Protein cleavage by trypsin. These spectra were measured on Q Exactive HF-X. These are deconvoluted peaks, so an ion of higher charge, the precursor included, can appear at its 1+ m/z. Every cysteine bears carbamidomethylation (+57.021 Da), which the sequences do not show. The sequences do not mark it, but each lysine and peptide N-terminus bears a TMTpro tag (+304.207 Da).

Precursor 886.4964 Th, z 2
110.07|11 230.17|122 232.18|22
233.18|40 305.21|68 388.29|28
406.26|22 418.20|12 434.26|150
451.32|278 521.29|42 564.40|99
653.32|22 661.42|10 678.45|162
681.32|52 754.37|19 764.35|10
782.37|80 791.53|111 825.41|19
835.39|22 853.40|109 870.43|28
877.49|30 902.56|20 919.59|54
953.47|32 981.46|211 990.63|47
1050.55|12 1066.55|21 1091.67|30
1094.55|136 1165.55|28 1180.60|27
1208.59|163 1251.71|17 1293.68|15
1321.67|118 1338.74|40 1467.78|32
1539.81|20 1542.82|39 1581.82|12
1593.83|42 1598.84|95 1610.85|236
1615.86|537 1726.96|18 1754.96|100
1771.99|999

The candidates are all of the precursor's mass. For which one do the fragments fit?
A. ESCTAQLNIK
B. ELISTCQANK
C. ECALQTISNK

Final answer: A, ESCTAQLNIK.

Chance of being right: 0.99
Peak assignments: intact tag 305.21; a1 406.26; b1 434.26; y1 451.32; b2 521.29; y2 564.40; a3 653.32; y3-NH3 661.42; y3 678.45; b3 681.32; a4 754.37; b4-H2O 764.35; b4 782.37; y4 791.53; a5 825.41; b5-H2O 835.39; b5 853.40; prec-H2O^2 877.49; y5-NH3 902.56; y5 919.59; a6 953.47; b6 981.46; y6 990.63; a7 1066.55; y7 1091.67; b7 1094.55; a8 1180.60; b8 1208.59; y8 1251.71; a9 1293.68; b9 1321.67; y9 1338.74; prec 1771.99